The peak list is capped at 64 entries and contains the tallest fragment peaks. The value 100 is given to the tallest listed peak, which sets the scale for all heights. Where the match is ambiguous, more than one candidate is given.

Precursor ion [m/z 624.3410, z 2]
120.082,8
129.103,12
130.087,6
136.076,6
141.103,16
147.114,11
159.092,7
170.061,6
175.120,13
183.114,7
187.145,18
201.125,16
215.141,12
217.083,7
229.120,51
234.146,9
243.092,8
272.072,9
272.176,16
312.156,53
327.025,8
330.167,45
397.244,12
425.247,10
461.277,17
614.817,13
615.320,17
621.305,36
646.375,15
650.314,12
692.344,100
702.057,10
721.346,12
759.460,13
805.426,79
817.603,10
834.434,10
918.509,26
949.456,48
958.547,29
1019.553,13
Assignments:
ion	m/z
y(1)-H2O	129.103
y(1)-NH3	130.087
y(1)	147.114
int TL-CO	187.145
a(2)	201.125
int TL	215.141
int DT	217.083
b(2)	229.120
y(2)	234.146
b(3)-H2O	312.156
b(3)	330.167
b(4)-H2O	425.247
y(5)	461.277
y(6)	621.305
y(7)	692.344
y(8)	805.426
y(9)	918.509
y(10)	1019.553
Peptide: IDTLLAC[Carbamidomethyl]GGLSK (99%)
Calculated monoisotopic mass: 1246.6591 Da
Error: +6.7 ppm
Share of listed intensity explained: 63%
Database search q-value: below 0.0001
Order not fixed by the main ion series: I1-D2, G8-L10

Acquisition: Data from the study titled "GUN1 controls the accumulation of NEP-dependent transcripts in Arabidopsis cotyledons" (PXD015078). The sample analysed here came from Arabidopsis thaliana. Experimental condition: strain: Col-0; genotype: wild type; material: seedlings (cotyledons); treatment: lincomycin; time: 6 days after sowing; extract: soluble protein fraction. The sample was digested using trypsin. Instrument for these spectra: Q Exactive.